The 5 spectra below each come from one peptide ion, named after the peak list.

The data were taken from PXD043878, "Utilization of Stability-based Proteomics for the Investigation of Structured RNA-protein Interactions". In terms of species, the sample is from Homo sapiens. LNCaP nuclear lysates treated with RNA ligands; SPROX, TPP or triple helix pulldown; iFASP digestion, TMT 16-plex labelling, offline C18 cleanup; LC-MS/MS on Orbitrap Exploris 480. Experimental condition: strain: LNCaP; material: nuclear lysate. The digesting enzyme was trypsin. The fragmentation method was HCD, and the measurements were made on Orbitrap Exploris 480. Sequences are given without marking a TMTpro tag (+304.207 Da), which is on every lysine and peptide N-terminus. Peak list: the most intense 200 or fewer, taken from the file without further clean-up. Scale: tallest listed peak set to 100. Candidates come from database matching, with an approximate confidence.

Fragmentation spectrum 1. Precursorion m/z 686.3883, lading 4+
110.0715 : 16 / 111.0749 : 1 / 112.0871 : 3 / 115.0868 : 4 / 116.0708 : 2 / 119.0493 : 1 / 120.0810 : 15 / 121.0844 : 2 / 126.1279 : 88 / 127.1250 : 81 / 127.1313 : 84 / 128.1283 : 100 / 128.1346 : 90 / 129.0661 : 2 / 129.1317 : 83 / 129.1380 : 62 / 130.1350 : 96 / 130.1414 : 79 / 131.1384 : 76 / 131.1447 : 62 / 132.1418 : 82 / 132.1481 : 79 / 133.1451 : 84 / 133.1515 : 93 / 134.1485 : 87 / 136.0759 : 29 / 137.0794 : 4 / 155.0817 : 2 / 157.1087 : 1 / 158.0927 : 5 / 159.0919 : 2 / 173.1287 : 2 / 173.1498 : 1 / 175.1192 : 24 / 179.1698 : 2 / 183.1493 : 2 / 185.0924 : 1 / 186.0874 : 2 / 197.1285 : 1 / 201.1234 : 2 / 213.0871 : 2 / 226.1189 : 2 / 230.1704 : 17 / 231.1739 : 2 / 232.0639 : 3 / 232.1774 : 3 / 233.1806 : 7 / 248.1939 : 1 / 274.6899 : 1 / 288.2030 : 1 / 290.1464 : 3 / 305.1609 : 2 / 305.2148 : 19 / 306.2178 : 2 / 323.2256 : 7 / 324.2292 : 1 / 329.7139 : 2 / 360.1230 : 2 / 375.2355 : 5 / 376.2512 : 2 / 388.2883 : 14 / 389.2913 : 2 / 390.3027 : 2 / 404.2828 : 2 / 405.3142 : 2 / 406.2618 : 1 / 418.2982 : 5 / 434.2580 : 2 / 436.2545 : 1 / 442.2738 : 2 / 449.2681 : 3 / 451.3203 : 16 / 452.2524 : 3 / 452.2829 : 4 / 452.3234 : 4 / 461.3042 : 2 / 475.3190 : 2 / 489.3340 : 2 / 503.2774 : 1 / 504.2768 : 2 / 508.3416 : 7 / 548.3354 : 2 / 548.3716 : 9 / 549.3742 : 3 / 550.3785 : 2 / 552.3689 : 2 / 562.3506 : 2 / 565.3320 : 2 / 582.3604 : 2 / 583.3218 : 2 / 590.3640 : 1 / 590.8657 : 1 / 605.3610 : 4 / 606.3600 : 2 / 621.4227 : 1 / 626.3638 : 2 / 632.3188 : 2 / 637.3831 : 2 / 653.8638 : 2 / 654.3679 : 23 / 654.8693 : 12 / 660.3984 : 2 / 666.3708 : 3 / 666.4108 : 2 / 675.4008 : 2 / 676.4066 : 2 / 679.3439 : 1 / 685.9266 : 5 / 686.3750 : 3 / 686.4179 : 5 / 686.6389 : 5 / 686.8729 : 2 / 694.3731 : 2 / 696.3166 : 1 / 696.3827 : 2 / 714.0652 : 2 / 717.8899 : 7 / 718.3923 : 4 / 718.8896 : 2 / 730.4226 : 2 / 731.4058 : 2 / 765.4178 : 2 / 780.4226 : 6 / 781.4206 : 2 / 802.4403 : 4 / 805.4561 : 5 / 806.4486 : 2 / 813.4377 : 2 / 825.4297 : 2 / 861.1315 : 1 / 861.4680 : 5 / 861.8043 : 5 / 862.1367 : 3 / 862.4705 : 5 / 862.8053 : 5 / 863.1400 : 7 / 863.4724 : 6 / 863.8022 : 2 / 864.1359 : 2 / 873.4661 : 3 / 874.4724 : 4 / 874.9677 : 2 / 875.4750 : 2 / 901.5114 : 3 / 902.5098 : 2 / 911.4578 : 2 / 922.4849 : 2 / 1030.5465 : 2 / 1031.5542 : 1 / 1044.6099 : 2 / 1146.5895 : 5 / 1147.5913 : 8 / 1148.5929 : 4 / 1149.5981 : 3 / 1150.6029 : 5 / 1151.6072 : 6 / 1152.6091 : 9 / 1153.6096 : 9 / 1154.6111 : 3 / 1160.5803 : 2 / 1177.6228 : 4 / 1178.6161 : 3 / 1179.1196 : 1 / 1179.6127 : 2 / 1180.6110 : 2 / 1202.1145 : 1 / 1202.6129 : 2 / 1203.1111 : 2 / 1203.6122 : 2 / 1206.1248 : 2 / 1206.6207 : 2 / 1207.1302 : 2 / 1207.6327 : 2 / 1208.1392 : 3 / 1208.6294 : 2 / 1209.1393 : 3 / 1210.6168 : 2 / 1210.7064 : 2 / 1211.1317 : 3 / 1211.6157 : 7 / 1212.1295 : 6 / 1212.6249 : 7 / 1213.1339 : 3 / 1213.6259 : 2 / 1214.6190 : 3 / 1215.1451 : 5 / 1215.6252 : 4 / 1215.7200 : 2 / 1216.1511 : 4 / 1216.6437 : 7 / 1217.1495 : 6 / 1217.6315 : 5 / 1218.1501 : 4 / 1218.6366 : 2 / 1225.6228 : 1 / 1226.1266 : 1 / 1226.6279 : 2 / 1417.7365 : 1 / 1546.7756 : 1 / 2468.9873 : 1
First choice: EKEIAETRFEVAQVESLR (99%)
Precursor mass error: +1.2 ppm | Order not shown by the fragments: K2-E3, I4-A5, T7-R8
Assigned peaks:
ion	m/z
y1	175.1192
y2	288.2030
y3	375.2355
y4	504.2768
y6	731.4058
y7	802.4403
y8	901.5114
y9	1030.5465
y10	1177.6228
y12++	717.8899
y15++	874.4724
y15+++	583.3218
b1	434.2580
b5++	590.3640
b13+++	714.0652
y1-H2O	157.1087
y1-NH3	158.0927
y12-NH3	1417.7365
y13-NH3	1546.7756
a1	406.2618
immonium R-NH3	112.0871
immonium F	120.0810
whole tag	305.2148
reporter ion	126.1279
reporter ion	127.1250
reporter ion	127.1313
reporter ion	128.1283
reporter ion	128.1346
reporter ion	129.1317
reporter ion	129.1380
reporter ion	130.1350
reporter ion	130.1414
reporter ion	131.1384
reporter ion	131.1447
reporter ion	132.1418
reporter ion	132.1481
reporter ion	133.1451
reporter ion	133.1515
reporter ion	134.1485
immonium F M+1	121.0844
whole tag M+1	306.2178
b5++ M+1	590.8657
y12++ M+1	718.3923
y12++ M+2	718.8896
y15++ M+1	874.9677
y15++ M+2	875.4750
y8 M+1	902.5098
y9 M+1	1031.5542
y10 M+1	1178.6161
y10 M+2	1179.6127
y10 M+3	1180.6110

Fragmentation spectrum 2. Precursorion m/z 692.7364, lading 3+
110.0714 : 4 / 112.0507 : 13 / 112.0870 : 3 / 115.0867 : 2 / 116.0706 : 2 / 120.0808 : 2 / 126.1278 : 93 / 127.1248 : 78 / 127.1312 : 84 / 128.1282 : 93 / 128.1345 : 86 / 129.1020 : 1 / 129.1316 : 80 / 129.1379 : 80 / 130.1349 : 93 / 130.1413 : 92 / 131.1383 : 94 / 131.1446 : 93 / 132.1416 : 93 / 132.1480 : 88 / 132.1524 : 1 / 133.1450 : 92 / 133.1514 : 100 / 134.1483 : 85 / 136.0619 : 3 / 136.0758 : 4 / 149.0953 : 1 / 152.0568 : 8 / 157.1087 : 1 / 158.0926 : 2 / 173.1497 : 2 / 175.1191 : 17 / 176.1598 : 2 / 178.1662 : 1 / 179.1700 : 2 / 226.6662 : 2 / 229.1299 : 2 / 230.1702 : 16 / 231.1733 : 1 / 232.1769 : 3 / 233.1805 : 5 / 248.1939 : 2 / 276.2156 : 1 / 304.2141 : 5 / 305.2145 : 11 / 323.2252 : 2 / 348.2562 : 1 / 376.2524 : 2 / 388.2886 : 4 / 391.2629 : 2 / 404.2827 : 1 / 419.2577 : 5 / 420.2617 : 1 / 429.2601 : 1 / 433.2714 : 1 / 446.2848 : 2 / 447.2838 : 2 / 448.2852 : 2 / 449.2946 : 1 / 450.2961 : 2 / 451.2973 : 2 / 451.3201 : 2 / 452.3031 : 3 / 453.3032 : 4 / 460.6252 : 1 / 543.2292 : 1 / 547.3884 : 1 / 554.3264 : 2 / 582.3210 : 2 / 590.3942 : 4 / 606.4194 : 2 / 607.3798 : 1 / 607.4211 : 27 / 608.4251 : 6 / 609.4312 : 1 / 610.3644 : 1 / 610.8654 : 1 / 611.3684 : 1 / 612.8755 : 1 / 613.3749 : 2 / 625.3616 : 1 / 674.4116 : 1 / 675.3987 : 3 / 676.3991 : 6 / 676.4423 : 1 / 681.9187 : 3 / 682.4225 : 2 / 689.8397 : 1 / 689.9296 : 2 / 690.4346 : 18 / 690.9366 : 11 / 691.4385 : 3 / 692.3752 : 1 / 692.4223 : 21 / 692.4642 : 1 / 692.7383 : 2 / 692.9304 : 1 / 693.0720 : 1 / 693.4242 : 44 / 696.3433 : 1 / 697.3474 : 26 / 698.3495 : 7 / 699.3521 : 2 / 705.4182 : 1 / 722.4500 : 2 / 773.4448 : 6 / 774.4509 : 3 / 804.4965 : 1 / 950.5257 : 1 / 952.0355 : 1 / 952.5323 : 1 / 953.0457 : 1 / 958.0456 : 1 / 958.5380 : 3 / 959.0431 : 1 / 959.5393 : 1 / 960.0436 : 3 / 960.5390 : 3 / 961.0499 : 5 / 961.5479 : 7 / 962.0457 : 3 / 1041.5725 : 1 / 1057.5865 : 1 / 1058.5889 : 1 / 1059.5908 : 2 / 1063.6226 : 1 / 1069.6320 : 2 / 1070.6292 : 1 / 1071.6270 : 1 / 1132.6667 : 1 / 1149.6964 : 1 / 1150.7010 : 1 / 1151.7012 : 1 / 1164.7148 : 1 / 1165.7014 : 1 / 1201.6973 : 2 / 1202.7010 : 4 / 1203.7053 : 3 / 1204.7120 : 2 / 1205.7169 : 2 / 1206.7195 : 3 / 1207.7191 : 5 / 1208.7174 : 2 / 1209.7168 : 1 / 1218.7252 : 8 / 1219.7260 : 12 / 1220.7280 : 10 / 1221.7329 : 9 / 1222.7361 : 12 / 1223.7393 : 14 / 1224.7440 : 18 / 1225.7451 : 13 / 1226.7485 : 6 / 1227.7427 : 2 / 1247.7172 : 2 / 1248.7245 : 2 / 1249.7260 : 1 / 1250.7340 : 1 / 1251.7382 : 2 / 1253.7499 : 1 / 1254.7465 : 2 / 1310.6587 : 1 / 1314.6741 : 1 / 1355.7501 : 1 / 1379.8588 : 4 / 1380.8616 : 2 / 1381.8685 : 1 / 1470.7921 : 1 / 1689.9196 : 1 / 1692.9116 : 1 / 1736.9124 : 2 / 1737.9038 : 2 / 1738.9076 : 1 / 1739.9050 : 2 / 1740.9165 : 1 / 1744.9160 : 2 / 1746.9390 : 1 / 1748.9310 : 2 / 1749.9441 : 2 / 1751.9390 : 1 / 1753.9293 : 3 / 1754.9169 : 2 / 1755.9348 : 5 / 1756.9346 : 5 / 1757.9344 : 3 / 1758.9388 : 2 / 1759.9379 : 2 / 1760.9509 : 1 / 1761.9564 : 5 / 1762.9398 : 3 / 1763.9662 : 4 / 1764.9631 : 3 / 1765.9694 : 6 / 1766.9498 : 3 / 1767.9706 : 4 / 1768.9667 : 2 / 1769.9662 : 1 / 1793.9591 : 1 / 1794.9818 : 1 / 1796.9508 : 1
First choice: NYDPQKDKR (98%)
Precursor mass error: -3.4 ppm | Order not shown by the fragments: P4-K6
Assigned peaks:
ion	m/z
y1	175.1191
y2	607.4211
y2++	304.2141
y3	722.4500
y6	1379.8588
y6++	690.4346
y6+++	460.6252
b1	419.2577
b2	582.3210
b3	697.3474
y1-H2O	157.1087
y1-NH3	158.0926
y2-NH3	590.3942
y3-NH3	705.4182
y6-NH3++	681.9187
a1	391.2629
a2	554.3264
precursor+++	692.7383
int(QKD)	676.3991
int(DPQK)	773.4448
immonium R-NH3	112.0870
immonium Y	136.0758
whole tag	305.2145
reporter ion	126.1278
reporter ion	127.1248
reporter ion	127.1312
reporter ion	128.1282
reporter ion	128.1345
reporter ion	129.1316
reporter ion	129.1379
reporter ion	130.1349
reporter ion	130.1413
reporter ion	131.1383
reporter ion	131.1446
reporter ion	132.1416
reporter ion	132.1480
reporter ion	132.1524
reporter ion	133.1450
reporter ion	133.1514
reporter ion	134.1483
b1 M+1	420.2617
y2 M+1	608.4251
y2 M+2	609.4312
y6-NH3++ M+1	682.4225
y6++ M+1	690.9366
y6++ M+2	691.4385
precursor+++ M+1	693.0720
b3 M+1	698.3495
b3 M+2	699.3521
int(DPQK) M+1	774.4509
y6 M+1	1380.8616
y6 M+2	1381.8685

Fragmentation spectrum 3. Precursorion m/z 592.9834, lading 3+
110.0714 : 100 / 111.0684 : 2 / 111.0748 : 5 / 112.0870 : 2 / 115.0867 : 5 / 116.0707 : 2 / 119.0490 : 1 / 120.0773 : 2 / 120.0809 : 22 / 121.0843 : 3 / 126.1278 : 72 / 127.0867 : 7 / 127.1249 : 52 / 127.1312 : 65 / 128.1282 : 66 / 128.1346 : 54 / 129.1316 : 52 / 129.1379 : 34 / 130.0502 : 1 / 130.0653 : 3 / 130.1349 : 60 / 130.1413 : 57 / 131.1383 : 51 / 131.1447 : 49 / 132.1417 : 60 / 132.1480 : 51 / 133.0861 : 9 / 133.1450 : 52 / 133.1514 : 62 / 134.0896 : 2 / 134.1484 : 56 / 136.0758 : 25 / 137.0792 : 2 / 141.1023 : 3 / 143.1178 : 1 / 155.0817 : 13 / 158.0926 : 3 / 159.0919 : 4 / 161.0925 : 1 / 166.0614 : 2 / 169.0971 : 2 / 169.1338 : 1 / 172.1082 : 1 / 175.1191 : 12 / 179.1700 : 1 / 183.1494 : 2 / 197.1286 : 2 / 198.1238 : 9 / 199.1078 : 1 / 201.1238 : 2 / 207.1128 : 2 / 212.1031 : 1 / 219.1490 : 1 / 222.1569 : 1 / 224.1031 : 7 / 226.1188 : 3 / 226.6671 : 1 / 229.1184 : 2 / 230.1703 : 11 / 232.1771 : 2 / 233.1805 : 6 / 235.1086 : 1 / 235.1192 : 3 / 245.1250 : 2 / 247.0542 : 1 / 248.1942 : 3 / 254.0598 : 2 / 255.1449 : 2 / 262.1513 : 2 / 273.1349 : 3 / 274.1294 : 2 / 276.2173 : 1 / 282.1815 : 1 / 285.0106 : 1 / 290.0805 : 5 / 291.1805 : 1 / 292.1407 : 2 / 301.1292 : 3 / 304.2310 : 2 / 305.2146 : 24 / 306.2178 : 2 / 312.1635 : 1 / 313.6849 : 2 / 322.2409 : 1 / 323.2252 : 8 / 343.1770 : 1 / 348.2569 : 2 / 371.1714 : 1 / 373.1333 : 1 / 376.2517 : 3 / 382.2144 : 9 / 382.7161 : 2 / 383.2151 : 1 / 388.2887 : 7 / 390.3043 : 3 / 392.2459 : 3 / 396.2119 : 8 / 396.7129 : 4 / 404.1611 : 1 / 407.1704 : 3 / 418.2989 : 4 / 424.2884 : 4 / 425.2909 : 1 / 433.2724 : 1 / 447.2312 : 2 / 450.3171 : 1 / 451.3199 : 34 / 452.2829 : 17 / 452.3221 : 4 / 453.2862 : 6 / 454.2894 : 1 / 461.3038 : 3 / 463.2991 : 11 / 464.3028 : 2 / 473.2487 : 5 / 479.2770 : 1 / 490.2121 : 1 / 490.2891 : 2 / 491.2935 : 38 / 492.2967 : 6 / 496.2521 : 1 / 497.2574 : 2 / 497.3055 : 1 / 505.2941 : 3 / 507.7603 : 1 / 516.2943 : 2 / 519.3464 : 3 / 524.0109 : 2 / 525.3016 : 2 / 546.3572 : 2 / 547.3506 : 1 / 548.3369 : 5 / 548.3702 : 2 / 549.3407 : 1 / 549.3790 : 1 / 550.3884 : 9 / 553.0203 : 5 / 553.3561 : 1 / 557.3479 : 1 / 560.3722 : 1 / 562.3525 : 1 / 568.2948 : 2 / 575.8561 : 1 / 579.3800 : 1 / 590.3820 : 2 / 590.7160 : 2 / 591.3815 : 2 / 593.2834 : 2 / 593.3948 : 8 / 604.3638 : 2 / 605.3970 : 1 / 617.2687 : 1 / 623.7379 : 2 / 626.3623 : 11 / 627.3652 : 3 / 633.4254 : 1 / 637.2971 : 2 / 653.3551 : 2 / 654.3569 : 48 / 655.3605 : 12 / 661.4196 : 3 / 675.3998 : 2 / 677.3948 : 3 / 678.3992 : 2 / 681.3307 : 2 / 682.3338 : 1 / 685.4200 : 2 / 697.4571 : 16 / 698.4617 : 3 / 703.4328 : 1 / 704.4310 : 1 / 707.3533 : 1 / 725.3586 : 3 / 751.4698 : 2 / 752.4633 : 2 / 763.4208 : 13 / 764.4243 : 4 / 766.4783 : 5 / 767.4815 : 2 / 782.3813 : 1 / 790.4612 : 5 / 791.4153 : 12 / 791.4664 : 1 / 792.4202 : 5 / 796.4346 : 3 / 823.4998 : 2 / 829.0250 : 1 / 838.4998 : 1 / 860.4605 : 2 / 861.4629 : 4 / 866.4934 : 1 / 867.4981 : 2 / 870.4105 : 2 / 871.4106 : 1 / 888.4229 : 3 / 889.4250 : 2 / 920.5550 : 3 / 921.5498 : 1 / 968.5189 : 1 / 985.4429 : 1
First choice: SVGLEVYTQSFSR (90%)
Precursor mass error: -5.3 ppm | Order not shown by the fragments: V2-G3, T8-Q9, S10-F11
Assigned peaks:
ion	m/z
y1	175.1191
y2	262.1513
y4	496.2521
y6	725.3586
y7	888.4229
b1	392.2459
b3	548.3369
b4	661.4196
b5	790.4612
y1-NH3	158.0926
y2-NH3	245.1250
y6-H2O	707.3533
y7-H2O	870.4105
a4	633.4254
immonium R-NH3	112.0870
immonium F	120.0809
immonium Y	136.0758
whole tag	305.2146
reporter ion	126.1278
reporter ion	127.1249
reporter ion	127.1312
reporter ion	128.1282
reporter ion	128.1346
reporter ion	129.1316
reporter ion	129.1379
reporter ion	130.1349
reporter ion	130.1413
reporter ion	131.1383
reporter ion	131.1447
reporter ion	132.1417
reporter ion	132.1480
reporter ion	133.1450
reporter ion	133.1514
reporter ion	134.1484
immonium F M+1	121.0843
immonium Y M+1	137.0792
whole tag M+1	306.2178
b3 M+1	549.3407
b5 M+1	791.4664
y7-H2O M+1	871.4106
y7 M+1	889.4250

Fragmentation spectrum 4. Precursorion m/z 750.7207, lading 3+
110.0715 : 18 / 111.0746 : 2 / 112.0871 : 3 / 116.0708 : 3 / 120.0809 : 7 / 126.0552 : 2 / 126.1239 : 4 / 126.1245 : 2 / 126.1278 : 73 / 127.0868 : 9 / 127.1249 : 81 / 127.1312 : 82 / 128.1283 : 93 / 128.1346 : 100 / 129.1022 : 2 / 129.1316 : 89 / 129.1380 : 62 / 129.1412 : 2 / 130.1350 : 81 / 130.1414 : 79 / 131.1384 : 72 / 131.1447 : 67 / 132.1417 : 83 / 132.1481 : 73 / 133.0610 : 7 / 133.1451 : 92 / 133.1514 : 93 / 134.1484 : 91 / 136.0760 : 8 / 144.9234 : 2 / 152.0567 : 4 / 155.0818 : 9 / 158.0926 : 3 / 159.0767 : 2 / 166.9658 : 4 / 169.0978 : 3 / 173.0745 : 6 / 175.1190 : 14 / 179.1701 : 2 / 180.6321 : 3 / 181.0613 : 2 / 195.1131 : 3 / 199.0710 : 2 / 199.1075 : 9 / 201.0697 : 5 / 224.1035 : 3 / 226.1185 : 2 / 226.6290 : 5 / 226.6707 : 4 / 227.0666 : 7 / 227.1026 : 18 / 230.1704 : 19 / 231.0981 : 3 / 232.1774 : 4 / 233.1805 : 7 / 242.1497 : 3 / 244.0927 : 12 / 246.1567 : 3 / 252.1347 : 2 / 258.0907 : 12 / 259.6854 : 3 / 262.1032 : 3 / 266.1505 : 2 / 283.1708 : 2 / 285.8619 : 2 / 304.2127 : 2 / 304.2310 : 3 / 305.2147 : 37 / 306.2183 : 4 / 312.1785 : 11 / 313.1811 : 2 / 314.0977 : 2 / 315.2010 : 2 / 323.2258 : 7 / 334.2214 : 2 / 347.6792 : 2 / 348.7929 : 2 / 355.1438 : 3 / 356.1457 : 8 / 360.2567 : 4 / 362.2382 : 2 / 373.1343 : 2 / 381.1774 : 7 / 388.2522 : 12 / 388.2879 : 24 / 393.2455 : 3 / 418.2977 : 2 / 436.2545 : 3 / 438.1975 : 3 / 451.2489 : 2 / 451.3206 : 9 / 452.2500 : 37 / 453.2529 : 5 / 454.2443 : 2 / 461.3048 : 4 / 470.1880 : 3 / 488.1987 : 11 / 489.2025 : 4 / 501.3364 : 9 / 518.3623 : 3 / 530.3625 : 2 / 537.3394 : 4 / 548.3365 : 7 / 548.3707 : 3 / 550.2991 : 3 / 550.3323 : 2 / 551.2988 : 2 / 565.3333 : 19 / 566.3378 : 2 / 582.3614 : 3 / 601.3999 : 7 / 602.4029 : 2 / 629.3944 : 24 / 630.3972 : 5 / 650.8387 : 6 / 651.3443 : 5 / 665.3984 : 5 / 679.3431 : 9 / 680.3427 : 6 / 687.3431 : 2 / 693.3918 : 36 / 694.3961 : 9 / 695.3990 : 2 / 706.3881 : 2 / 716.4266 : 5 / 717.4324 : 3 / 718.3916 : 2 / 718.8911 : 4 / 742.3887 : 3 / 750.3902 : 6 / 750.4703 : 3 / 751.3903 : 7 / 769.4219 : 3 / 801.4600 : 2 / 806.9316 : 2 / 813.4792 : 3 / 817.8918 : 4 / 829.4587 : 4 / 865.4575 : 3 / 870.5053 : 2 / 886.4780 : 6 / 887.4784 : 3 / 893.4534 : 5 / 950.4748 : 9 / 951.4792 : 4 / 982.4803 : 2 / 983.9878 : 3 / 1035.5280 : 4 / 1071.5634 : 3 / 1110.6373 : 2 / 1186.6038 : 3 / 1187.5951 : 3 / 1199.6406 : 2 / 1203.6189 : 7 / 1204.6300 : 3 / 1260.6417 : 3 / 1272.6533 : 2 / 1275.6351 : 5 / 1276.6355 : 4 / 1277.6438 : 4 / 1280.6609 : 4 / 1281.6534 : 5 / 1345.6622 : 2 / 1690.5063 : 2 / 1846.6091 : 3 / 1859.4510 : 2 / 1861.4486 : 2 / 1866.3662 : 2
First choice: M[+15.9949]LQPCGPPADKPEEN (99%)
Precursor mass error: +3.8 ppm | Order not shown by the fragments: P4-C5, P8-A9, D10-K11, P12-E13, E14-N15
Assigned peaks:
ion	m/z
y2	262.1032
y4	488.1987
y6	1035.5280
y8	1203.6189
y9++	650.8387
y10++	679.3431
b1	452.2500
b2	565.3333
b3	693.3918
b5	893.4534
b6	950.4748
y2-H2O	244.0927
y3-H2O	373.1343
y4-H2O	470.1880
b2-CH4SO	501.3364
b3-CH4SO	629.3944
b5-CH4SO	829.4587
b6-CH4SO	886.4780
a2	537.3394
a3	665.3984
a5	865.4575
int(GPP)	252.1347
int(PCG)	258.0907
int(PPA)	266.1505
int(PCGP)	355.1438
int(PEE)	356.1457
int(PPAD)	381.1774
int(PADK)	716.4266
int(PPADK)	813.4792
whole tag	305.2147
reporter ion	126.1239
reporter ion	126.1245
reporter ion	126.1278
reporter ion	127.1249
reporter ion	127.1312
reporter ion	128.1283
reporter ion	128.1346
reporter ion	129.1316
reporter ion	129.1380
reporter ion	129.1412
reporter ion	130.1350
reporter ion	130.1414
reporter ion	131.1384
reporter ion	131.1447
reporter ion	132.1417
reporter ion	132.1481
reporter ion	133.1451
reporter ion	133.1514
reporter ion	134.1484
whole tag M+1	306.2183
b1 M+1	453.2529
y4 M+1	489.2025
b2 M+1	566.3378
b3-CH4SO M+1	630.3972
y9++ M+1	651.3443
b3 M+1	694.3961
b3 M+2	695.3990
int(PADK) M+1	717.4324
b6-CH4SO M+1	887.4784
b6 M+1	951.4792
y8 M+1	1204.6300

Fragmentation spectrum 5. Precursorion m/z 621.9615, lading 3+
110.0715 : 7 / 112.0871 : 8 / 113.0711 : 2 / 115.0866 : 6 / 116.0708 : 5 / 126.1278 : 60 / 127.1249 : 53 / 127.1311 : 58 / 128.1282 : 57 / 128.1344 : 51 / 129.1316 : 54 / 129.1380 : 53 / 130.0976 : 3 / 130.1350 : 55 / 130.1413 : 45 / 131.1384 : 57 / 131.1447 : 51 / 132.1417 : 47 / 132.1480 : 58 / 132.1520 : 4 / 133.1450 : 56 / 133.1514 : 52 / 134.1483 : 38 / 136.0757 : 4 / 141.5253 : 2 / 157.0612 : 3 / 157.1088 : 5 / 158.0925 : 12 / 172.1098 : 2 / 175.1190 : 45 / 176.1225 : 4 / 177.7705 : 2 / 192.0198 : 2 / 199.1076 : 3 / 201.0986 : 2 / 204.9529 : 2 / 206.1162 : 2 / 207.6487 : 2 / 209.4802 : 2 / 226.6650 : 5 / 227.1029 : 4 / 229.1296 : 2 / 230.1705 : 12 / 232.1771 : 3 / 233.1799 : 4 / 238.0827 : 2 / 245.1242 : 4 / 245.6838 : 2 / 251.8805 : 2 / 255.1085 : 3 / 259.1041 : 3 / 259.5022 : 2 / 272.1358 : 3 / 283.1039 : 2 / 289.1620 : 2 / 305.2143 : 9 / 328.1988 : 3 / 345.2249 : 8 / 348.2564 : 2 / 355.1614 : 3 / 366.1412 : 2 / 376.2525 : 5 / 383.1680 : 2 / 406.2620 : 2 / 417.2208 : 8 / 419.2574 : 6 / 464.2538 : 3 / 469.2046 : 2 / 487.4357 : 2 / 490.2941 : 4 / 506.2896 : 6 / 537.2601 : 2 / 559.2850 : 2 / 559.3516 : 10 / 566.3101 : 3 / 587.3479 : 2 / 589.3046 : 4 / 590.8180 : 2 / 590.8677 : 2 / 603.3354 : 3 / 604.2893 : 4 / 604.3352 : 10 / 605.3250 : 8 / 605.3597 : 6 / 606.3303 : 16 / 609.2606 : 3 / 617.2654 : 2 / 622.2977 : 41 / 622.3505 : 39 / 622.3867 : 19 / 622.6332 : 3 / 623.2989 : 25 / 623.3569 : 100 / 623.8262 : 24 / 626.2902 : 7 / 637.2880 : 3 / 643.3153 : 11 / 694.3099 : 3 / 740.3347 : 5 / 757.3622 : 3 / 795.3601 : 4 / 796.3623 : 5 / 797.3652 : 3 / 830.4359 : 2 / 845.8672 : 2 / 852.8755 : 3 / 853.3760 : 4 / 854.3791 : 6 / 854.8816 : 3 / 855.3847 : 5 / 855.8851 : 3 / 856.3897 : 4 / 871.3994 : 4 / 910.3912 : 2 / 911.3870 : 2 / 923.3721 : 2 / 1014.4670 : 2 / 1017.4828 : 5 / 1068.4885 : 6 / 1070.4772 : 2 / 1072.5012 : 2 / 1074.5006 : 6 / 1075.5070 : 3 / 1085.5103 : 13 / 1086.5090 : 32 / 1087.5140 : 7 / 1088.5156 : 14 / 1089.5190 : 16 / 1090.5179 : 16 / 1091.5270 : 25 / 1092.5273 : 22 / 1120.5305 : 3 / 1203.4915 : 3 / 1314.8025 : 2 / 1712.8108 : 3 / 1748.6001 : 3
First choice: GGSREYDTGGGSSSSR (90%)
Precursor mass error: -2.8 ppm | Order not shown by the fragments: G1-G2, R4-Y6, G10-S15
Assigned peaks:
ion	m/z
y1	175.1190
y7	637.2880
y8	694.3099
y9	795.3601
y10	910.3912
b2	419.2574
b3	506.2896
y1-H2O	157.1088
y1-NH3	158.0925
y2-NH3	245.1242
immonium R-NH3	112.0871
immonium Y	136.0757
whole tag	305.2143
reporter ion	126.1278
reporter ion	127.1249
reporter ion	127.1311
reporter ion	128.1282
reporter ion	128.1344
reporter ion	129.1316
reporter ion	129.1380
reporter ion	130.1350
reporter ion	130.1413
reporter ion	131.1384
reporter ion	131.1447
reporter ion	132.1417
reporter ion	132.1480
reporter ion	132.1520
reporter ion	133.1450
reporter ion	133.1514
reporter ion	134.1483
y1 M+1	176.1225
y10 M+1	911.3870